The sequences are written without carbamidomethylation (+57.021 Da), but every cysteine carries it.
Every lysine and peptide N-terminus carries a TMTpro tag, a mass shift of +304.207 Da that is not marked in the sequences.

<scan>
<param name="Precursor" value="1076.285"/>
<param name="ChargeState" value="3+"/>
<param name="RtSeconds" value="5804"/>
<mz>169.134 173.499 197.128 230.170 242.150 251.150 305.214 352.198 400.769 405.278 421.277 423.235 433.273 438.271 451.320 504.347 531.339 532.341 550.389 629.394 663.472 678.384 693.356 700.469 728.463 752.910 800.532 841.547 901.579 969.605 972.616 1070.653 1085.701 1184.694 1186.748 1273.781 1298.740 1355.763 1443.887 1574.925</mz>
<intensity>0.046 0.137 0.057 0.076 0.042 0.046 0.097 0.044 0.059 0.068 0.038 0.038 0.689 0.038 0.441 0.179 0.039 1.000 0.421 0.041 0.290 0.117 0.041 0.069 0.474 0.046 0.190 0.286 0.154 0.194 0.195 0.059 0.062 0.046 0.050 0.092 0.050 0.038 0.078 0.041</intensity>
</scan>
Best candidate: QVPVLQTNNGPSLMGLSTIATHLVK (0.99)
Calculated monoisotopic mass: 3225.8404 Da
Intensity explained: 92%
Bond coverage: 21 of 24
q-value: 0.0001
Neutral mass: 3225.833 Da
Peak assignments:
169.134 int. VP-CO
197.128 int. VP
242.150 int. LQ
251.150 int. HL
305.214 whole tag
352.198 int. THL
400.769 y4²⁺
405.278 a1
423.235 int. IATH
433.273 b1
438.271 int. PVLQ
451.320 y1
504.347 a2
532.341 b2
550.389 y2
629.394 b3
663.472 y3
700.469 a4
728.463 b4
800.532 y4
841.547 b5
901.579 y5
969.605 b6
972.616 y6
1070.653 b7
1085.701 y7
1184.694 b8
1186.748 y8
1273.781 y9
1298.740 b9
1355.763 b10
1443.887 y11
1574.925 y12

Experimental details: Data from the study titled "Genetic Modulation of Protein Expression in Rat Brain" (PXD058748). Derived from Rattus norvegicus. Recorded for this sample: material: whole brain. Proteins were cut into peptides with trypsin. How were the spectra acquired? On Orbitrap Fusion, using HCD.